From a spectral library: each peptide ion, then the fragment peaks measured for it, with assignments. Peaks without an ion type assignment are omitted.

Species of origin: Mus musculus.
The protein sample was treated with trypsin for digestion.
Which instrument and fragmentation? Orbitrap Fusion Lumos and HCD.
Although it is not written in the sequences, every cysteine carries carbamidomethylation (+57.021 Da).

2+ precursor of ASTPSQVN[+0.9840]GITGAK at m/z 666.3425
536.79 ... 100 y11 2+
1072.57 ... 71 y11
578.30 ... 69 y12-H2O 2+
546.32 ... 57 y6
661.35 ... 53 y7
242.11 ... 45 b3-H2O
760.42 ... 37 y8
587.31 ... 32 y12 2+
376.22 ... 30 y4
888.48 ... 24 y9
313.15 ... 22 internal PSQ
129.10 ... 22 y1-H2O
295.14 ... 20 internal PSQ-H2O
275.17 ... 13 y3
147.11 ... 12 y1
871.45 ... 12 y9-NH3
157.10 ... 10 internal PS-CO
159.08 ... 10 b2
185.09 ... 10 internal PS
171.11 ... 8 internal GI
1055.54 ... 7 y11-NH3
130.09 ... 7 y1-NH3
199.11 ... 6 internal TP
216.10 ... 6 internal SQ
528.27 ... 6 y11-NH3 2+
527.24 ... 6 internal PSQVN[+0.9840]
P(correct): 0.99